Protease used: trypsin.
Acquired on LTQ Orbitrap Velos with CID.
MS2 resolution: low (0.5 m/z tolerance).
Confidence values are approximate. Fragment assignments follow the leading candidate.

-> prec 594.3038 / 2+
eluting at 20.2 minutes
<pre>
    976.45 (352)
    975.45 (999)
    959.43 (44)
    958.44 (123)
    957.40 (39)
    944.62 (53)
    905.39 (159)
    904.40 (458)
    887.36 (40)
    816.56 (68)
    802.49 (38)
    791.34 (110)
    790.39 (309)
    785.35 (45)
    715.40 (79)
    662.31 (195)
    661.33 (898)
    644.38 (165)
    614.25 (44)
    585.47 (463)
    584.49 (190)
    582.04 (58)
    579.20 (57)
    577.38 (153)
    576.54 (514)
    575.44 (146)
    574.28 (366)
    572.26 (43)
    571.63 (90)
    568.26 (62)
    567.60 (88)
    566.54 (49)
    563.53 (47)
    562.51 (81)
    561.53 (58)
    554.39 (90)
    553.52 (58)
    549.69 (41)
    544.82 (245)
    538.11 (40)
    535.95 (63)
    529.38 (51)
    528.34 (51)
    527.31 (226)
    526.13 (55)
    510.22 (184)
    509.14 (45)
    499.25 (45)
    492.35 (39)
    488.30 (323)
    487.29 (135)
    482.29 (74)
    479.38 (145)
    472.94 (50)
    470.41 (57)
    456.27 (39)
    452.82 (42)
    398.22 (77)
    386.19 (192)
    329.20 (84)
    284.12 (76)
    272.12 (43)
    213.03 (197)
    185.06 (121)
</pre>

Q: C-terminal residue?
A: R, arginine.

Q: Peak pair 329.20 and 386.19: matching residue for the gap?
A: Spacing 56.99 -> glycine (G), residue mass 57.02.

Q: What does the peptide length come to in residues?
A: 12 residues in total.

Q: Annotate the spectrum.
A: 975.45 y10; 661.33 y7; 585.47 prec-H2O(2+); 904.40 y9; 574.28 y6; 976.45 y10 iso1; 488.30 y10(2+); 790.39 y8; 544.82 y11(2+); 527.31 b5; 213.03 b2; 662.31 y7 iso1; 386.19 y4; 510.22 b5-NH3; 644.38 y7-NH3; 905.39 y9 iso1; 575.44 y6 iso1; 479.38 y10-H2O(2+); 487.29 y5; 958.44 y10-NH3; 791.34 y8 iso1; 329.20 y3; 398.22 b4; 284.12 b3; 528.34 b5 iso1; 499.25 a5; 785.35 b8-NH3; 959.43 y10-NH3 iso1; 614.25 b6; 272.12 y2; 452.82 y9(2+); 887.36 y9-NH3; 957.40 y10-H2O; 802.49 b8

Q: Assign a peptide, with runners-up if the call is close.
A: VLANESSTGGPR
Chance of being right: 99%

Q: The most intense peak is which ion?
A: That's y10 at m/z 975.45, in other words the last 10 residues (ANESSTGGPR), charge 1+.

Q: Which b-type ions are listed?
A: b2, b3, b4, b5, b6 and b8.

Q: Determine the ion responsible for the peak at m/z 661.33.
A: The signal at m/z 661.33 is annotated y7: the last 7 residues (SSTGGPR), charge 1+.

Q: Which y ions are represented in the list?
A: y2, y3, y4, y5, y6, y7, y8, y9, y10 and y11.